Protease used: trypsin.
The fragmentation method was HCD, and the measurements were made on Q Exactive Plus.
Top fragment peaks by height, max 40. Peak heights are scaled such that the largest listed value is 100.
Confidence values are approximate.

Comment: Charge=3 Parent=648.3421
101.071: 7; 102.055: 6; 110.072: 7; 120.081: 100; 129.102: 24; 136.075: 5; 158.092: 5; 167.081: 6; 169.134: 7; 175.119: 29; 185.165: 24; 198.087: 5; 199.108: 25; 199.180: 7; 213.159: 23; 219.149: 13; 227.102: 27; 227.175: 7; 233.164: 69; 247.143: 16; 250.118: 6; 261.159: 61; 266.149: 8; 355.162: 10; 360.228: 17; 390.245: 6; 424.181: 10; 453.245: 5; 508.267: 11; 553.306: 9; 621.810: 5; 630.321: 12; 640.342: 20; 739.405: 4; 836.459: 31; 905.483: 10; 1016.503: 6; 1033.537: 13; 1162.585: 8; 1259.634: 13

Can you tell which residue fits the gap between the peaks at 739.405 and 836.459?
Gap 97.054: proline (P), residue mass 97.053.

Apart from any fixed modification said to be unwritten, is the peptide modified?
Yes, the following: phosphorylation on S9.

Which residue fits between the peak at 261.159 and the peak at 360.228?
gap=99.069; residue=valine (V); residue mass=99.068

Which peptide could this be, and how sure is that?
#1 LFVLLPEQS[+79.9663]PVSYSKR (confidence 0.99)

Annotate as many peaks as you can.
120.08 (imm(F)), 233.16 (a2), 261.16 (b2), 836.46 (y7), 175.12 (y1), 227.10 (int PE), 199.11 (int PE-CO), 185.17 (int VL-CO), 213.16 (int VL), 640.34 (y5), 360.23 (b3), 247.14 (int FV), 219.15 (int FV-CO), 1259.63 (y11-H3PO4), 1033.54 (y9-H3PO4), 630.32 (y11-H3PO4++), 355.16 (int PEQ), 905.48 (y8-H3PO4), 553.31 (y4), 1162.59 (y10-H3PO4), 227.18 (int LL), 101.07 (imm(Q)), 199.18 (int LL-CO), 390.25 (y3), 102.06 (imm(E)), 136.08 (imm(Y)), 453.25 (y8-H3PO4++), 158.09 (y1-NH3), 739.41 (y6)

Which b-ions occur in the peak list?
b2 and b3.

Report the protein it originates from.
Ubiquitin carboxyl-terminal hydrolase 47 (USP47, Q96K76), residues 824 to 839.

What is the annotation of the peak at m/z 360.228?
What appears at m/z 360.228 is b3, namely the first 3 residues (LFV), charge 1+.